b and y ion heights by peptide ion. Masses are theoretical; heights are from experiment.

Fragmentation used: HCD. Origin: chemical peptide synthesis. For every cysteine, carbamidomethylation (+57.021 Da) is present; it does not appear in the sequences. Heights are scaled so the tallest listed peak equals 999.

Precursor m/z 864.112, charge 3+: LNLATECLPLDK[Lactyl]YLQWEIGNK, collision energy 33
147.113:514 "y1"
228.134:999 "b2"
261.156:199 "y2"
318.177:783 "y3"
341.218:394 "b3"
412.255:121 "b4"
431.261:637 "y4"
513.303:95 "b5"
560.304:329 "y5"
642.346:89 "b6"
746.383:861 "y6"
838.438:708 "y13^2"
874.442:447 "y7"
987.526:555 "y8"
1137.080:112 "b18^2"
1150.589:425 "y9"
1350.705:259 "y10"
1465.732:183 "y11"
1675.869:195 "y13"

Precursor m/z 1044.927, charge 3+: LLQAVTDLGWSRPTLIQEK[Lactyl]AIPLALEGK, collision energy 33
147.113:76 "y1"
204.134:151 "y2"
227.175:149 "b2"
333.177:151 "y3"
355.234:248 "b3"
426.271:267 "b4"
446.261:160 "y4"
517.298:206 "y5"
525.340:70 "b5"
727.435:999 "y7"
741.414:40 "b7"
840.519:142 "y8"
911.556:100 "y9"
975.075:37 "y17^2"
1018.591:61 "y18^2"
1111.631:82 "y19^2"
1140.141:191 "y20^2"
1196.684:88 "y21^2"
1240.715:67 "y11"
1254.197:65 "y22^2"
1304.721:193 "y23^2"
1340.732:45 "b12"
1354.255:76 "y24^2"
1368.773:92 "y12"
1389.774:80 "y25^2"
1538.833:32 "b14"

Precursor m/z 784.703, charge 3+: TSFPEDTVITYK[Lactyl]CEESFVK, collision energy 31
147.113:999 "y1"
189.087:431 "b2"
197.128:448 "y3^2"
246.181:220 "y2"
336.155:61 "b3"
393.250:294 "y3"
433.208:131 "b4"
480.282:469 "y4"
562.251:132 "b5"
609.324:249 "y5"
677.278:100 "b6"
738.367:409 "y6"
778.325:82 "b7"
877.394:48 "b8"
898.398:207 "y7"
1008.977:49 "y16^2"
1053.964:112 "b17^2"
1091.526:46 "b10"
1126.027:211 "y18^2"

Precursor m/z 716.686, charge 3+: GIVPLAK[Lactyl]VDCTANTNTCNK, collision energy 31
147.113:118 "y1"
171.113:999 "b2"
261.156:134 "y2"
270.181:310 "b3"
367.234:49 "b4"
376.239:20 "b7^2"
421.186:4 "y3"
461.706:6 "y8^2"
480.318:8 "b5"
522.234:3 "y4"
551.355:32 "b6"
737.325:6 "y6"
751.471:76 "b7"
756.890:17 "b14^2"
850.540:42 "b8"
922.405:1 "y8"
965.567:41 "b9"
989.472:85 "y17^2"
1023.452:2 "y9"